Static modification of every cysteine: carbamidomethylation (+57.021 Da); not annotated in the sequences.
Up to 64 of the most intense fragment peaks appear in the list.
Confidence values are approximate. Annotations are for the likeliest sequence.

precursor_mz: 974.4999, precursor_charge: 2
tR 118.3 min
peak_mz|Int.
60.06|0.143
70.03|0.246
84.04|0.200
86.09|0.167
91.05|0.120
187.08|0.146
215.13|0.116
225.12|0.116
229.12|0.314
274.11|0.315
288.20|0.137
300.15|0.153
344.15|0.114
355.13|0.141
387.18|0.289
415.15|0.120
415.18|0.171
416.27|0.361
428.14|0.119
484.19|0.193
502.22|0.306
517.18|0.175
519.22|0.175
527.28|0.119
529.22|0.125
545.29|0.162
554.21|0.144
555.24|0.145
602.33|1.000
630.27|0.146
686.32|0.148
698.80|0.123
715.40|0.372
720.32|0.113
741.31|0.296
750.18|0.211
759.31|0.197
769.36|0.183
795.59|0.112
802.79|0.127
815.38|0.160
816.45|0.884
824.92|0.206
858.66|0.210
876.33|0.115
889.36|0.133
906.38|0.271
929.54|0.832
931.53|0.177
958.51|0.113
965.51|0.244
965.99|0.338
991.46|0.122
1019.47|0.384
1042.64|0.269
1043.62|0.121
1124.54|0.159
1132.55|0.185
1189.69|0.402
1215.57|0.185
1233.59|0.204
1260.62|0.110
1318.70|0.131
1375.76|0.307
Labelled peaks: 84.04 imm E-H2O, 86.09 imm L/I, 229.12 b2+, 288.20 y2+, 387.18 b4+, 416.27 y3+, 484.19 b5-H2O+, 502.22 b5+, 545.29 y4+, 555.24 b6-H2O+, 602.33 y5+, 630.27 b7+, 715.40 y6+, 741.31 b8-H2O+, 759.31 b8+, 816.45 y7+, 824.92 y15++, 906.38 b9+, 929.54 y8+, 965.51 parent-H2O++, 965.99 parent-NH3++, 1019.47 b10+, 1042.64 y9+, 1132.55 b11+, 1189.69 y10+, 1215.57 b12-H2O+, 1233.59 b12+, 1318.70 y11+, 1375.76 y12+
Call: LDASDAGEFLITLGEQLR
Estimated probability: 99%
PTMs: none | Calculated mass: 1946.9949 Da | Precursor mass error: -5.0 ppm | Bond coverage: 15 of 17 | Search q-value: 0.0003 | Precursor neutral mass: 1946.985 Da | Stretches of unproven order: L1-D2, L17-R18

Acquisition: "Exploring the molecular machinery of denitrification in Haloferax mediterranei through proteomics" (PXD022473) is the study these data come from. organism=Haloferax mediterranei ATCC 33500. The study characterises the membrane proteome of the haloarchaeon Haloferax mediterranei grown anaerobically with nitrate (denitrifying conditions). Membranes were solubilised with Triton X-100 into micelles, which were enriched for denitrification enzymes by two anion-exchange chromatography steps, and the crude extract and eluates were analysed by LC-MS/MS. Sample details: strain: R-4 (ATCC 33500); material: membrane fraction (detergent micelles); genotype: wild type; treatment: anaerobic with 50 mM nitrate (denitrifying); time: 6 days anaerobic incubation; medium: 20% salt water with 0.5% yeast extract; extract: Triton X-100 solubilised membrane proteins; method: reversed-phase peptide LC, positive ESI QTOF, Auto MS/MS. Cleaved with trypsin. The fragments were produced by CID.